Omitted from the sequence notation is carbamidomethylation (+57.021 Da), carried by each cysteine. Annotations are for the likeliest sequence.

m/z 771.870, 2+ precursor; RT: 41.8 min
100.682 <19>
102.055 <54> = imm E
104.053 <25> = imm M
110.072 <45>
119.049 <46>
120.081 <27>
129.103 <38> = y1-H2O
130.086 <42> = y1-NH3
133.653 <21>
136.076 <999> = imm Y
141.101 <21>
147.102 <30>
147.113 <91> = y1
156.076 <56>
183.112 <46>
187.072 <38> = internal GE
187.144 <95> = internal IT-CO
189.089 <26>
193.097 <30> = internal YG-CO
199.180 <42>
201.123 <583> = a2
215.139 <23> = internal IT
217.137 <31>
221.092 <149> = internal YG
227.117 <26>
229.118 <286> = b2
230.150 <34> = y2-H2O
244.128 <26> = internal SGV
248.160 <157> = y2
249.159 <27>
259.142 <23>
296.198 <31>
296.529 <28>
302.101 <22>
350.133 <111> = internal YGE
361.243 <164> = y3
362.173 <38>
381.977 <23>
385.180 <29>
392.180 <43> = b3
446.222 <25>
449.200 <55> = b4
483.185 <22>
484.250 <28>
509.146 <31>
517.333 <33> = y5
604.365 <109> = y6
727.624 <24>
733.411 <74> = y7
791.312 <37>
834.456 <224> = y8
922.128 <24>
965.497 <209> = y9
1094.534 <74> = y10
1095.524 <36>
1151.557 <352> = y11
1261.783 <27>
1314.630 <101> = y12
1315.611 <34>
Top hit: DLYGEMTESGVITK, probability 99%
Modifications: none; Chemical formula: C66H107N15O25S; Explained intensity: 82%; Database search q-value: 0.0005; Precursor neutral mass: 1541.725 Da; Residues the ladder does not order: D1-L2, G10-V11

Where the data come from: Enzymatic digestion was performed using trypsin. Peptides were fragmented with HCD and the spectra were recorded on Q Exactive HF.